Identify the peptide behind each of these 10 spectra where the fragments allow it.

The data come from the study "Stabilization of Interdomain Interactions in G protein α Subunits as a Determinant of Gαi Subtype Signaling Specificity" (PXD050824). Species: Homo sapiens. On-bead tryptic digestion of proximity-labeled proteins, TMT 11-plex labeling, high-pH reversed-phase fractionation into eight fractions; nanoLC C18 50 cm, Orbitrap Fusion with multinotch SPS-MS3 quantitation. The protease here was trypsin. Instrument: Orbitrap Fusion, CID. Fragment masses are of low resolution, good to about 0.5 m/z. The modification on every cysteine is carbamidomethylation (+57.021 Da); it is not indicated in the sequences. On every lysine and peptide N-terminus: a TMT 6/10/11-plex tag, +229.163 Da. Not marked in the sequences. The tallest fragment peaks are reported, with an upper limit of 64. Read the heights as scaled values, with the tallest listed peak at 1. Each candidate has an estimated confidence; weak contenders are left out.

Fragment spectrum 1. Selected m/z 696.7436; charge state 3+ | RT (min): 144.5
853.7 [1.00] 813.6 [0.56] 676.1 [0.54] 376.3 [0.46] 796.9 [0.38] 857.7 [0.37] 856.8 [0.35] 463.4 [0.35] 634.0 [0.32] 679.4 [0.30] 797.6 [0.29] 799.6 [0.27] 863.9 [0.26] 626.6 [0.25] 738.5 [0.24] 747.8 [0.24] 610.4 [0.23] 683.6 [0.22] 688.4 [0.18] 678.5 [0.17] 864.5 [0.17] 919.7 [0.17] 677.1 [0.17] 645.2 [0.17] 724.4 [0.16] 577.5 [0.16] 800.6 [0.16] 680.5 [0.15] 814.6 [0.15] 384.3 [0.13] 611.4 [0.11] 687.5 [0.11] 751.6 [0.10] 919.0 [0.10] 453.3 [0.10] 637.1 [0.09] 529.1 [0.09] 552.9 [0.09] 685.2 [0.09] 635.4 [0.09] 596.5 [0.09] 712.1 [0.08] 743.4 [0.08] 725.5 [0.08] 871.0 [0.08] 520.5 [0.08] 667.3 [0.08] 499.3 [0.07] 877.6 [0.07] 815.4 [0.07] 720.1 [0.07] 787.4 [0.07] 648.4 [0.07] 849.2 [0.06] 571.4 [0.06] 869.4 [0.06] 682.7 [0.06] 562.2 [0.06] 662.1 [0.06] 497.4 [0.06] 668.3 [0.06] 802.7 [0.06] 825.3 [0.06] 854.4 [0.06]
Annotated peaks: y1 +K (376.3) | y2 +S (463.4) | y3 +F (610.4) | y4 +Q (738.5) | y11²⁺ (751.6) | y13²⁺ +PE (864.5) | b5 (799.6) | b9²⁺ (626.6) | b10²⁺ +V (676.1) | b12²⁺ +QF (813.6) | b13²⁺ +S (856.8) | b8-H2O²⁺ (552.9) | y3 M+1 (611.4) | b5 M+1 (800.6)
Possible peptides:
  MPEVIPILEVQFSK (very high)
Modifications: only the fixed ones; Molecular formula: C92[13C]8H164N18[15N]2O25S; Backbone bonds with an ion: 8 of 13; Source protein: Synaptosomal-associated protein 47 (SNAP47, Q5SQN1); Species: Homo sapiens

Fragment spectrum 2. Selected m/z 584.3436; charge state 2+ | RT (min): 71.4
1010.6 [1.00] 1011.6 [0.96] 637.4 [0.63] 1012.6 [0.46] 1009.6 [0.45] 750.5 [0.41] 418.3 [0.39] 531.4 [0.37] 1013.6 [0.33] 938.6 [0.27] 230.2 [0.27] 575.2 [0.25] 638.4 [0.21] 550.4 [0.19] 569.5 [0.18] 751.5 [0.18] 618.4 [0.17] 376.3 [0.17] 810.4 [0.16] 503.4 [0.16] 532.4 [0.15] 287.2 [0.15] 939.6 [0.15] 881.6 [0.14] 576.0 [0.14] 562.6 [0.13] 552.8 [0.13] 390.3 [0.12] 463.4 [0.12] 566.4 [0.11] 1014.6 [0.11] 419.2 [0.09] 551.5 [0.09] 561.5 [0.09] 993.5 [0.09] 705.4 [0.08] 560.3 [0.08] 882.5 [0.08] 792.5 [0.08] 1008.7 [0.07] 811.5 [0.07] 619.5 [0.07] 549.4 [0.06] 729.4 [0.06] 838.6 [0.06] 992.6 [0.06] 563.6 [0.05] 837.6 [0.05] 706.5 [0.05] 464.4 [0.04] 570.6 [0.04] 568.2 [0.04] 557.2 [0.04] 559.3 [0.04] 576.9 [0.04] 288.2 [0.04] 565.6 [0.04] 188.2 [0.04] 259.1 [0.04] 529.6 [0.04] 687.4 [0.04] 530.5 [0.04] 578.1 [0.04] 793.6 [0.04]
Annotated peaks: y1 +K (376.3) | y2 +S (463.4) | y3 +S (550.4) | y4 +S (637.4) | y5 +I (750.5) | y6 +M (881.6) | b1 +G (287.2) | b2 +M (418.3) | b3 +I (531.4) | b4 +S (618.4) | b5 +S (705.4) | b6 +S (792.5) | b5-H2O (687.4) | a2 (390.3) | a3 (503.4) | prec-H2O²⁺ (575.2) | b2 M+1 (419.2) | y2 M+1 (464.4) | y3 M+1 (551.5) | y4 M+1 (638.4) | b5 M+1 (706.5) | y5 M+1 (751.5) | b6 M+1 (793.6) | y6 M+1 (882.5)
Possible peptides:
  GMISSSK (very high)
Modifications: only the fixed ones; Molecular formula: C44[13C]8H92N10[15N]2O15S; Backbone bonds with an ion: 6 of 6; Source protein: Next to BRCA1 gene 1 protein (NBR1, Q14596); Species: Homo sapiens

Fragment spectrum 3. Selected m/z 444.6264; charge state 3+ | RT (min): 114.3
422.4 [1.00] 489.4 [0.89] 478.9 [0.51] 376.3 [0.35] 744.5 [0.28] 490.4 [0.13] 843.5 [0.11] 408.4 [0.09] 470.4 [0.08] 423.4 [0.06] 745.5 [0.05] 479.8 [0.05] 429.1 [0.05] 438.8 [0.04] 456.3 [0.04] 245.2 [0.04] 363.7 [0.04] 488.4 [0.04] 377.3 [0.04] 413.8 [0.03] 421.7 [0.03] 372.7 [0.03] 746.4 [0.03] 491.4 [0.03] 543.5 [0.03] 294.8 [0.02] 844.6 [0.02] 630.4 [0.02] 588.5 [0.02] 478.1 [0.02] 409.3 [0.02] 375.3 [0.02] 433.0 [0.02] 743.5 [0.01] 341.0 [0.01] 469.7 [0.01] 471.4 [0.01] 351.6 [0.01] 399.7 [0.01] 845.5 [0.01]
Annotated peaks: y1 +K (376.3) | y2 +L (489.4) | y2²⁺ (245.2) | y3 +V (588.5) | y3²⁺ (294.8) | b3 +LTV (543.5) | b4 +S (630.4) | b5 +N (744.5) | b5²⁺ (372.7) | b6 +V (843.5) | b6²⁺ (422.4) | b7²⁺ +L (478.9) | b5-H2O²⁺ (363.7) | y1 M+1 (377.3) | y2 M+1 (490.4) | b5 M+1 (745.5) | b6 M+1 (844.6)
Possible peptides:
  LTVSNVLK (very high)
Modifications: only the fixed ones; Molecular formula: C55[13C]8H112N12[15N]2O16; Backbone bonds with an ion: 5 of 7; Source protein: Transferrin receptor protein 1 (TFRC, P02786); Species: Homo sapiens

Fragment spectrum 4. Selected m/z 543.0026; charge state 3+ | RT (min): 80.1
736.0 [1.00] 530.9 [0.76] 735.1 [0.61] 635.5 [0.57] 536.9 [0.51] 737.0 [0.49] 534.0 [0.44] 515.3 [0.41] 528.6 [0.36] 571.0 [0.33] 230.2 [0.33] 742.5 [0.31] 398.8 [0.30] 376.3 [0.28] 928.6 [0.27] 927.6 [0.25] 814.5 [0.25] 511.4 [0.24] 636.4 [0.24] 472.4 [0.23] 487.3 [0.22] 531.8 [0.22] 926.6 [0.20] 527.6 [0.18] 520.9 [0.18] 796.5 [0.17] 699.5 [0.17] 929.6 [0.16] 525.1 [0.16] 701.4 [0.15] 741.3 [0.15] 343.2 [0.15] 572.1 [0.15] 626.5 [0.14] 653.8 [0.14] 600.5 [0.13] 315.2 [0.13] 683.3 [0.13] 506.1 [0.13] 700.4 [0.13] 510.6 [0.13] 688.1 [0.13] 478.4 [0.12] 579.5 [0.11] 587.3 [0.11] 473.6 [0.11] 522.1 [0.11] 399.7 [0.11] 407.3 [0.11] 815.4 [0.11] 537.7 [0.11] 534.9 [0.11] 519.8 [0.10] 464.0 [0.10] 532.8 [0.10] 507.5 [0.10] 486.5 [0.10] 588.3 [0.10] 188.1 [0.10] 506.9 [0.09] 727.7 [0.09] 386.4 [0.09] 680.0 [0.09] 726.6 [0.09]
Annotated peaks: y1 +K (376.3) | y5²⁺ (407.3) | y6 +L (926.6) | y6²⁺ (464.0) | y8²⁺ +IT (571.0) | y9²⁺ +E (635.5) | b2 +QE (487.3) | b3 +I (600.5) | b4 +T (701.4) | b5 +L (814.5) | b4-H2O (683.3) | b9²⁺ or y9-H2O²⁺ (626.5) | b5 M+1 (815.4)
Possible peptides:
  QEITLPPSRK (very high)
Modifications: only the fixed ones; Molecular formula: C67[13C]8H129N17[15N]2O20; Backbone bonds with an ion: 6 of 9; Source protein: Cell surface glycoprotein MUC18 (MCAM, P43121); Species: Homo sapiens

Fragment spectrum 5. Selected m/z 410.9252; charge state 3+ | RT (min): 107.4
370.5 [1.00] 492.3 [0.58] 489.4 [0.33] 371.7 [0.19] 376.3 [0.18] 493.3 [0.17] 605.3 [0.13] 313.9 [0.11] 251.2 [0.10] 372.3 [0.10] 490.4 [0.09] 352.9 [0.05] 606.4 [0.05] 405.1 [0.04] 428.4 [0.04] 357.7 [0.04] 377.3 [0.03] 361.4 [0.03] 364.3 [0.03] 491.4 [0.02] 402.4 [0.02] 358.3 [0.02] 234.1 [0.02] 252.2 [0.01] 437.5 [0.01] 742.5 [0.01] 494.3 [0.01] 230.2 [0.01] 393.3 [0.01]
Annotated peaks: y1 +K (376.3) | b1 +M (361.4) | b6²⁺ (428.4) | y2 or b2 (489.4) | prec-H2O³⁺ (405.1) | y1 M+1 (377.3)
Possible peptides:
  MQGVPLK (low)
  MAAAPALK (very low)

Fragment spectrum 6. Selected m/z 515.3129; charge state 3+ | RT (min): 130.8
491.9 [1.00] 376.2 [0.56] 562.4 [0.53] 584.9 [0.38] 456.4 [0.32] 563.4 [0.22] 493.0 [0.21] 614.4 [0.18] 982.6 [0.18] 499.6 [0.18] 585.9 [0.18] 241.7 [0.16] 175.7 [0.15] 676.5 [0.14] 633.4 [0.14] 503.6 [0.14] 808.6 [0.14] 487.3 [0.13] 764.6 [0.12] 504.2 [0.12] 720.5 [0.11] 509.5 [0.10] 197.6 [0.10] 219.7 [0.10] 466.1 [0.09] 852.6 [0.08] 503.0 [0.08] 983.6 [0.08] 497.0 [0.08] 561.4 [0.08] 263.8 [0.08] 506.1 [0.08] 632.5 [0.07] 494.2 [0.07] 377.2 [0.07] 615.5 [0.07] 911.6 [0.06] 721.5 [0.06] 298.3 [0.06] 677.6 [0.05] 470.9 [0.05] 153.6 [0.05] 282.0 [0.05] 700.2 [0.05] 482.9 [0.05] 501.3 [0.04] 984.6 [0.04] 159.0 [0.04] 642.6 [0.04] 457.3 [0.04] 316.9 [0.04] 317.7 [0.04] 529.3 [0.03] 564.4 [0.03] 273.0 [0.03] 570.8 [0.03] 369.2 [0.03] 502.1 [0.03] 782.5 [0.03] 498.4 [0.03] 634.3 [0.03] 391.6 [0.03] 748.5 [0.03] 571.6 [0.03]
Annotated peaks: y1 +K (376.2) | y2 +W (562.4) | y3 +A (633.4) | y6²⁺ +PAE (466.1) | y7²⁺ +A (501.3) | b4 (614.4) | b6 +PA (782.5) | b7 +E (911.6) | b7²⁺ (456.4) | b8 +A (982.6) | b8²⁺ (491.9) | b9²⁺ +W (584.9) | b6-H2O (764.6) | prec-H2O³⁺ (509.5) | Imm-W (159.0) | y1 M+1 (377.2) | y2 M+1 (563.4) | y3 M+1 (634.3)
Possible peptides:
  LSLAPAEAWK (very high)
Modifications: only the fixed ones; Molecular formula: C67[13C]8H120N14[15N]2O18; Backbone bonds with an ion: 6 of 9; Source protein: Roundabout homolog 4 (ROBO4, Q8WZ75); Species: Homo sapiens

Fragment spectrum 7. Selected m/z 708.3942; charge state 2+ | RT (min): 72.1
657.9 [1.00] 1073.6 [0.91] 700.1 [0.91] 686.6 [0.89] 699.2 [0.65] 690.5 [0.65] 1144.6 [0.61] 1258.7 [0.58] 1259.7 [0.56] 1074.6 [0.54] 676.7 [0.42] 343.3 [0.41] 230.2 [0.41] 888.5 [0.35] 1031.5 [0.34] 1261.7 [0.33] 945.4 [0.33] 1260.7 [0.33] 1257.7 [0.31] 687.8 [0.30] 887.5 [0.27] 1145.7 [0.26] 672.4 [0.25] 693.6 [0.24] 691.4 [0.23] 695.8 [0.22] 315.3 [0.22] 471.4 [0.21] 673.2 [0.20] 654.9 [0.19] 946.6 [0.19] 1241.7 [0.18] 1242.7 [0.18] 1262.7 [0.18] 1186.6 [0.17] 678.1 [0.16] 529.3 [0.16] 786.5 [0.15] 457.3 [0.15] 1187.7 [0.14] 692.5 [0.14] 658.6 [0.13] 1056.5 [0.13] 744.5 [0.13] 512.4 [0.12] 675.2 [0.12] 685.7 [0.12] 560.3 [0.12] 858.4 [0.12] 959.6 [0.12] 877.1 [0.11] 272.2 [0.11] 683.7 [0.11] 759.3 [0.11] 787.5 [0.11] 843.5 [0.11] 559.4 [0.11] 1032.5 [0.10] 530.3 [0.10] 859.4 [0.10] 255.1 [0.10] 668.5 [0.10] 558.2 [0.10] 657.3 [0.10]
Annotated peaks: y2 +PR (272.2) | y6 (657.3) | y7 +S (744.5) | y8 +N (858.4) | y9 +S (945.4) | y10 +Q (1073.6) | b1 +L (343.3) | b2 +Q (471.4) | b3 +S (558.2) | b4 +N (672.4) | b5 +S (759.3) | b8 +NTG (1031.5) | b9 +I (1144.6) | b10 +P (1241.7) | y2-NH3 (255.1) | y10-NH3 (1056.5) | a1 (315.3) | prec-H2O²⁺ (699.2) | y9 M+1 (946.6) | b8 M+1 (1032.5) | y10 M+1 (1074.6) | b9 M+1 (1145.7)
Possible peptides:
  LQSNSNTGIPR (very high)
Modifications: only the fixed ones; Molecular formula: C56[13C]4H103N18[15N]O20; Backbone bonds with an ion: 8 of 10; Source protein: Probable JmjC domain-containing histone demethylation protein 2C (JMJD1C, Q15652); Species: Homo sapiens

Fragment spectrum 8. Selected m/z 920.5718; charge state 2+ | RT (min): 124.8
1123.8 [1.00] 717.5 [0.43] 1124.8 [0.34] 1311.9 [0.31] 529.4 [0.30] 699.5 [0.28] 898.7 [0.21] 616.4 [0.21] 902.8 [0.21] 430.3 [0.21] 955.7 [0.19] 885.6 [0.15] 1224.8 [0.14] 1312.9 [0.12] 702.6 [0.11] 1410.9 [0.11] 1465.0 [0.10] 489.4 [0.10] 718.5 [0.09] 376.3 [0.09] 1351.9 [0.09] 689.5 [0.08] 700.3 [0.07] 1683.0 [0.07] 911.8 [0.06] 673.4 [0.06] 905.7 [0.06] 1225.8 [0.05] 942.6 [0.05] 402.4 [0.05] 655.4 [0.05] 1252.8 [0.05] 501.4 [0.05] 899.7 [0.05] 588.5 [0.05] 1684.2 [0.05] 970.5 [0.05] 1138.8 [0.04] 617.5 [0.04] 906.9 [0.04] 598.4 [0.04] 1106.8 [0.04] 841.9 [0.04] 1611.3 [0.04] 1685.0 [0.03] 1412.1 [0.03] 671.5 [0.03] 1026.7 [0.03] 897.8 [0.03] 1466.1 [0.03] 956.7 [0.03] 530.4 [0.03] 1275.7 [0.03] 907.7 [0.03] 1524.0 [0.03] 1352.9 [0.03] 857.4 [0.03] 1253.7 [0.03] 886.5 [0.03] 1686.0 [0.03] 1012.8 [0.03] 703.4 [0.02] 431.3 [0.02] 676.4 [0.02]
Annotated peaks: y1 +K (376.3) | y2 +L (489.4) | y4 +NV (702.6) | y6 +PV (898.7) | y7 +G (955.7) | y8 +A (1026.7) | y9 +P (1123.8) | y10 +T (1224.8) | y11 +S (1311.9) | y12 +V (1410.9) | y13 +L (1524.0) | b2 +SL (430.3) | b3 +V (529.4) | b4 +S (616.4) | b5 +T (717.5) | b7 +PA (885.6) | b8 +G (942.6) | b10 +PV (1138.8) | b11 +N (1252.8) | b12 +V (1351.9) | b13 +L (1465.0) | y9-NH3 (1106.8) | b4-H2O (598.4) | b5-H2O (699.5) | a2 (402.4) | a3 (501.4) | a5 (689.5) | prec-H2O²⁺ (911.8) | b2 M+1 (431.3) | b3 M+1 (530.4) | b4 M+1 (617.5) | b5-H2O M+1 (700.3) | b5 M+1 (718.5) | b7 M+1 (886.5) | y6 M+1 (899.7) | y7 M+1 (956.7) | y9 M+1 (1124.8) | y10 M+1 (1225.8) | b11 M+1 (1253.7) | y11 M+1 (1312.9) | b12 M+1 (1352.9) | y12 M+1 (1412.1) | b13 M+1 (1466.1)
Possible peptides:
  SLVSTPAGPVNVLK (very high)
Modifications: only the fixed ones; Molecular formula: C78[13C]8H148N18[15N]2O23; Backbone bonds with an ion: 12 of 13; Source protein: Msx2-interacting protein (SPEN, Q96T58); Species: Homo sapiens

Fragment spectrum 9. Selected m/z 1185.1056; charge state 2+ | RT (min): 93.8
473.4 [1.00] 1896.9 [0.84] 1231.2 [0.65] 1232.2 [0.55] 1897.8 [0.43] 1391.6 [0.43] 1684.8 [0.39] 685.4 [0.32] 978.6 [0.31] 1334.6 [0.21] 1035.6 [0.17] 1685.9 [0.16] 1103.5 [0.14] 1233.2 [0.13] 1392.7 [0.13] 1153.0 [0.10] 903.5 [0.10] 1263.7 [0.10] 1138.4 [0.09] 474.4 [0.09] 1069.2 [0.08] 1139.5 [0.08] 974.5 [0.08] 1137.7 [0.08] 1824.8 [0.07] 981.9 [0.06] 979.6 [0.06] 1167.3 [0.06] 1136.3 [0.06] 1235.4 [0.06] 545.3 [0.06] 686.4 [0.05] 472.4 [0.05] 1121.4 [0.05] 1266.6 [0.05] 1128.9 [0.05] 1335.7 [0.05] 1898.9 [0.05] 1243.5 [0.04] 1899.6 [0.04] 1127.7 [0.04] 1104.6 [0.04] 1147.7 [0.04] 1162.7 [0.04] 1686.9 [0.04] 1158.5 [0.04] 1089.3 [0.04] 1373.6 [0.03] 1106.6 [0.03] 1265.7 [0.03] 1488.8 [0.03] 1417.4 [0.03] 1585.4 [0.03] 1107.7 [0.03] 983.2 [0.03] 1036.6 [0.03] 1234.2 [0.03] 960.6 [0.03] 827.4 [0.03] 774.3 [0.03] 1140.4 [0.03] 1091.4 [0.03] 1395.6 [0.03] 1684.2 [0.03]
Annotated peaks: y2 +PK (473.4) | y4 +PD (685.4) | y7 +PPV (978.6) | y8 +G (1035.6) | y9 +A (1106.6) | y10 +C (1266.6) | y15 (1824.8) | b3 +VTD (545.3) | b5 +TQ (774.3) | b6 +E (903.5) | b7 +A (974.5) | b8 +E (1103.5) | b9 +C (1263.7) | b10 +A (1334.6) | b11 +G (1391.6) | b12 +P (1488.8) | b14 +PV (1684.8) | b16 +PD (1896.9) | y7-H2O (960.6) | b11-H2O (1373.6) | y2 M+1 (474.4) | y4 M+1 (686.4) | y7 M+1 (979.6) | y8 M+1 (1036.6) | b8 M+1 (1104.6) | b10 M+1 (1335.7) | b11 M+1 (1392.7) | b14 M+1 (1685.9) | b16 M+1 (1897.8)
Possible peptides:
  VTDTQEAECAGPPVPDPK (very high)
Modifications: only the fixed ones; Molecular formula: C96[13C]8H167N23[15N]2O35S; Backbone bonds with an ion: 11 of 17; Source protein: Tetratricopeptide repeat protein 1 (TTC1, Q99614); Species: Homo sapiens

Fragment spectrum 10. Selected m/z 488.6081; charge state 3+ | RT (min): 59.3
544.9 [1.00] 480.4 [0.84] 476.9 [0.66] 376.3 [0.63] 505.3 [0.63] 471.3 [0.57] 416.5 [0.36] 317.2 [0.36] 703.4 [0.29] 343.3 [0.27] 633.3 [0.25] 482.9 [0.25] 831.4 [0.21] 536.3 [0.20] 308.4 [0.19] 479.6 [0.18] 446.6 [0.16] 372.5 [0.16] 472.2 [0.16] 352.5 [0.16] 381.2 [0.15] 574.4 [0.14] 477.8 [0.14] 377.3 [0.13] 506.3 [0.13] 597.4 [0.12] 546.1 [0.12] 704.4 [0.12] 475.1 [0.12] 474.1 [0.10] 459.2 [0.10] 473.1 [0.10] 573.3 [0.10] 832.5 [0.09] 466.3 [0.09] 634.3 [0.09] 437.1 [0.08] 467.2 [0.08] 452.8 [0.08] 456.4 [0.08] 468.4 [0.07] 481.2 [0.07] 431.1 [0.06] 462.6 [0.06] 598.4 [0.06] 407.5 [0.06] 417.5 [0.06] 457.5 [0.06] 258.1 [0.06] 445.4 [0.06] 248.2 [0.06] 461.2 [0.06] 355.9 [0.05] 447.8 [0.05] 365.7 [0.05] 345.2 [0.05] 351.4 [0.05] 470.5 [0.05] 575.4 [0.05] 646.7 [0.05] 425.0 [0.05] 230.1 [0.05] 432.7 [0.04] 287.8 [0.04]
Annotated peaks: y1 +K (376.3) | y2 +E (505.3) | y3 +Q (633.3) | y3²⁺ (317.2) | y4²⁺ +Q (381.2) | b4 (574.4) | b4²⁺ (287.8) | b5 +E (703.4) | b5²⁺ (352.5) | b6 +Q (831.4) | b6²⁺ (416.5) | b7²⁺ +Q (480.4) | b8²⁺ +E (544.9) | b5-H2O²⁺ (343.3) | b7-H2O²⁺ (471.3) | prec-H2O³⁺ (482.9) | y1 M+1 (377.3) | y2 M+1 (506.3) | b4 M+1 (575.4) | y3 M+1 (634.3) | b5 M+1 (704.4) | b6 M+1 (832.5)
Possible peptides:
  GSLSEQQEK (very high)
Modifications: only the fixed ones; Molecular formula: C56[13C]8H108N14[15N]2O22; Backbone bonds with an ion: 5 of 8; Source protein: Protein bicaudal D homolog 2 (BICD2, Q8TD16); Species: Homo sapiens